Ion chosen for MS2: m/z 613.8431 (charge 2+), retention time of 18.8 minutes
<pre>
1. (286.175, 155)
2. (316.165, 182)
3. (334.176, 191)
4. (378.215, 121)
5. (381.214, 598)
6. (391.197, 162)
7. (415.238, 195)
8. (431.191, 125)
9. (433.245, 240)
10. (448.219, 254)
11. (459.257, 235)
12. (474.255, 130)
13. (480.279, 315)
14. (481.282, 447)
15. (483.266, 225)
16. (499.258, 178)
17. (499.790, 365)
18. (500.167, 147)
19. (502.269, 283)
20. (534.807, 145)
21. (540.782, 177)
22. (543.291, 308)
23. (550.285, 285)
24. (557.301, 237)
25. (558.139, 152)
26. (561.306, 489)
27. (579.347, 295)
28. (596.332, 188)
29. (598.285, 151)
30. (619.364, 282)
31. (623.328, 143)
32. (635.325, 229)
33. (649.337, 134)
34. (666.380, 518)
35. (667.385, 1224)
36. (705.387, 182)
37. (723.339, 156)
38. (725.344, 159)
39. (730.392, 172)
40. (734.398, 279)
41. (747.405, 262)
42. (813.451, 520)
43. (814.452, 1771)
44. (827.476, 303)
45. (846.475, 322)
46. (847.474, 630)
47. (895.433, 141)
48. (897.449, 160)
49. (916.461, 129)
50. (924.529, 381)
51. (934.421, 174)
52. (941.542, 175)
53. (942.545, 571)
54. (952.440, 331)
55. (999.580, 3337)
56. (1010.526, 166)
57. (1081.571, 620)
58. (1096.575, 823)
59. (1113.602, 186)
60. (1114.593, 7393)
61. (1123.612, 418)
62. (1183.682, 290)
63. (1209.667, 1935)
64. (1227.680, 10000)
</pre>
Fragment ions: 1096.575 = y10-NH3, 381.214 = y3, 813.451 = y7, 666.380 = y6, 561.306 = b5, 924.529 = y8-NH3, 499.790 = y9++, 846.475 = b8, 480.279 = y4, 543.291 = b5-H2O, 579.347 = y5, 747.405 = b7, 557.301 = y10++, 1113.602 = y10, 540.782 = b10++, 941.542 = y8
Peptide call: LDGKFSVVYAK
Est. probability: 90%
Modified residues: none; Elemental formula: C58H91N13O16; Theoretical neutral mass: 1225.6707 Da; Explained intensity: 14%; Bond coverage: 9 of 10; From protein: Alpha-2-HS-glycoprotein (AHSG, P02765); Measured neutral mass: 1225.672 Da

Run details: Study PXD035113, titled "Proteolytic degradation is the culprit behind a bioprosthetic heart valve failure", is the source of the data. The analysed material came from Homo sapiens. Enzymatic digestion was performed using trypsin. Mass spectrometer used: maXis.